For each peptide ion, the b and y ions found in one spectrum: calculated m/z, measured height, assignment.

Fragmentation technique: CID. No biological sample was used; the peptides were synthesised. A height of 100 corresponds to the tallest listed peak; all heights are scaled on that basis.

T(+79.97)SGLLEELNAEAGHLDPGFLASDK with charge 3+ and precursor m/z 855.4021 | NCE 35
mz 262.140 intensity 1 [y2]
mz 269.053 intensity 2 [b2]
mz 326.075 intensity 4 [b3]
mz 340.684 intensity 24 [y6 2+]
mz 417.721 intensity 1 [y8 2+]
mz 439.159 intensity 4 [b4]
mz 475.235 intensity 1 [y9 2+]
mz 533.293 intensity 2 [y5]
mz 552.243 intensity 3 [b5]
mz 600.306 intensity 3 [y11 2+]
mz 628.817 intensity 7 [y12 2+]
mz 664.336 intensity 11 [y13 2+]
mz 680.361 intensity 2 [y6]
mz 681.286 intensity 2 [b6]
mz 728.857 intensity 5 [y14 2+]
mz 737.383 intensity 2 [y7]
mz 751.830 intensity 2 [b14 2+]
mz 764.376 intensity 8 [y15 2+]
mz 808.372 intensity 8 [b15 2+]
mz 810.328 intensity 1 [b7]
mz 821.397 intensity 28 [y16 2+]
mz 834.436 intensity 26 [y8]
mz 877.939 intensity 13 [y17 2+]
mz 914.412 intensity 1 [b17 2+]
mz 923.412 intensity 3 [b8]
mz 942.460 intensity 37 [y18 2+]
mz 942.922 intensity 32 [b18 2+]
mz 949.463 intensity 5 [y9]
mz 1006.982 intensity 43 [y19 2+]
mz 1016.457 intensity 3 [b19 2+]
mz 1037.455 intensity 1 [b9]
mz 1062.547 intensity 6 [y10]
mz 1063.524 intensity 100 [y20 2+]
mz 1072.999 intensity 1 [b20 2+]
mz 1108.492 intensity 1 [b10]
mz 1120.066 intensity 30 [y21 2+]
mz 1148.576 intensity 20 [y22 2+]
mz 1152.033 intensity 12 [b22 2+]
mz 1192.092 intensity 3 [y23 2+]
mz 1199.605 intensity 2 [y11]
mz 1209.547 intensity 2 [b23 2+]
mz 1237.535 intensity 2 [b11]
mz 1327.664 intensity 1 [y13]

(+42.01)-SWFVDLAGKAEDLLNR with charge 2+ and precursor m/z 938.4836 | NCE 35
mz 289.162 intensity 3 [y2]
mz 316.129 intensity 15 [b2]
mz 402.246 intensity 6 [y3]
mz 463.198 intensity 57 [b3]
mz 479.769 intensity 3 [y8 2+]
mz 508.280 intensity 7 [y9 2+]
mz 515.330 intensity 54 [y4]
mz 523.769 intensity 2 [b9 2+]
mz 543.799 intensity 9 [y10 2+]
mz 559.287 intensity 1 [b10 2+]
mz 562.266 intensity 26 [b4]
mz 600.341 intensity 98 [y11 2+]
mz 623.809 intensity 1 [b11 2+]
mz 630.357 intensity 22 [y5]
mz 657.854 intensity 51 [y12 2+]
mz 677.293 intensity 5 [b5]
mz 681.322 intensity 1 [b12 2+]
mz 707.388 intensity 25 [y13 2+]
mz 759.400 intensity 31 [y6]
mz 780.923 intensity 20 [y14 2+]
mz 790.377 intensity 10 [b6]
mz 794.406 intensity 8 [b14 2+]
mz 830.437 intensity 65 [y7]
mz 851.428 intensity 8 [b15 2+]
mz 861.414 intensity 10 [b7]
mz 873.962 intensity 19 [y15 2+]
mz 918.436 intensity 3 [b8]
mz 958.532 intensity 14 [y8]
mz 1015.553 intensity 72 [y9]
mz 1046.531 intensity 2 [b9]
mz 1086.590 intensity 79 [y10]
mz 1117.568 intensity 5 [b10]
mz 1199.674 intensity 54 [y11]
mz 1246.610 intensity 5 [b11]
mz 1314.701 intensity 100 [y12]
mz 1361.637 intensity 29 [b12]
mz 1413.770 intensity 23 [y13]
mz 1474.721 intensity 1 [b13]
mz 1560.838 intensity 3 [y14]
mz 1587.805 intensity 2 [b14]
mz 1701.848 intensity 3 [b15]

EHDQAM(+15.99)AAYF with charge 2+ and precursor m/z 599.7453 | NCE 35
mz 329.150 intensity 33 [y2]
mz 400.187 intensity 4 [y3]
mz 435.674 intensity 16 [b8 2+]
mz 471.224 intensity 5 [y4]
mz 510.194 intensity 1 [b4]
mz 517.206 intensity 100 [b9 2+]
mz 581.231 intensity 3 [b5]
mz 618.259 intensity 1 [y5]
mz 728.267 intensity 7 [b6]
mz 799.304 intensity 6 [b7]
mz 870.341 intensity 55 [b8]
mz 1033.404 intensity 16 [b9]

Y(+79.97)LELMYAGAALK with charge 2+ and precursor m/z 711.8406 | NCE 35
mz 260.197 intensity 4 [y2]
mz 265.668 intensity 2 [y6 2+]
mz 331.234 intensity 13 [y3]
mz 347.200 intensity 6 [y7 2+]
mz 357.121 intensity 62 [b2]
mz 402.271 intensity 6 [y4]
mz 459.293 intensity 27 [y5]
mz 469.262 intensity 3 [y9 2+]
mz 486.164 intensity 17 [b3]
mz 530.330 intensity 43 [y6]
mz 533.784 intensity 6 [y10 2+]
mz 590.326 intensity 12 [y11 2+]
mz 599.248 intensity 53 [b4]
mz 693.393 intensity 100 [y7]
mz 730.288 intensity 37 [b5]
mz 824.433 intensity 64 [y8]
mz 893.351 intensity 27 [b6]
mz 937.518 intensity 61 [y9]
mz 964.389 intensity 24 [b7]
mz 1021.410 intensity 3 [b8]
mz 1066.560 intensity 28 [y10]
mz 1092.447 intensity 18 [b9]
mz 1163.484 intensity 11 [b10]
mz 1179.644 intensity 8 [y11]
mz 1276.568 intensity 15 [b11]